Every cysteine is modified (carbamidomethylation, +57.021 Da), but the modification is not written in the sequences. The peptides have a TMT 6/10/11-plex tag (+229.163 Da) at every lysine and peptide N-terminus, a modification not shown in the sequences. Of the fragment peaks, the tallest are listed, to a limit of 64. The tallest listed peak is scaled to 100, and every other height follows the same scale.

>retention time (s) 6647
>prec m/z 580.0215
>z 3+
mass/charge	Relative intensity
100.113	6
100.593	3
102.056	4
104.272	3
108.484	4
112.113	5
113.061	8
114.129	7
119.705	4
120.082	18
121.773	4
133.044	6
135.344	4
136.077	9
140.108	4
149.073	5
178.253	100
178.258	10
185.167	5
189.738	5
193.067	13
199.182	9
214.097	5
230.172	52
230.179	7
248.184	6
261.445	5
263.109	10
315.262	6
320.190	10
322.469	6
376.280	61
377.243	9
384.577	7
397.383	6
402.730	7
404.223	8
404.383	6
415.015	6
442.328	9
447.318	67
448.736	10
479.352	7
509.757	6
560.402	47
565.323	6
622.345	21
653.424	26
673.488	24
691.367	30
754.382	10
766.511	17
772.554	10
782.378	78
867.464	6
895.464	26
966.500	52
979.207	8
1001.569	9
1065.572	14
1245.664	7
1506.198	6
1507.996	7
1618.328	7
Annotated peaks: y1 +K at 376.280, y2 +A at 447.318, y3 +L at 560.402, y4 +I at 673.488, y5 +V at 772.554, b1 +F at 377.243, b3 +TS at 565.323, b4 +G at 622.345, b5 +C at 782.378, b6 +I at 895.464, b7 +A at 966.500, b8 +V at 1065.572, a5 at 754.382, a6 at 867.464, immonium F at 120.082, immonium C(cam) at 133.044, intact tag at 230.172
Top hit: FTSGCIAVILAK
Estimated confidence: firm
Molecular formula: C74[13C]8H138N16[15N]2O20S | Error: +9.3 ppm | Explained intensity: 53% | Bonds covered: 10 of 11 | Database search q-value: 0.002 | Protein: 3-chloro-4-hydroxyphenylacetate reductive dehalogenase (cprA, P81594) | Location: 245-256 | Cleavage: one end was not made by the enzyme

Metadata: Sample: Desulfitobacterium hafniense DCB-2. Sample details: strain: DCB-2; material: cells; extract: OFF-Gel peptide fraction; fraction: 12. enzyme=trypsin. MS/MS on Orbitrap Fusion Lumos, fragmentation by HCD.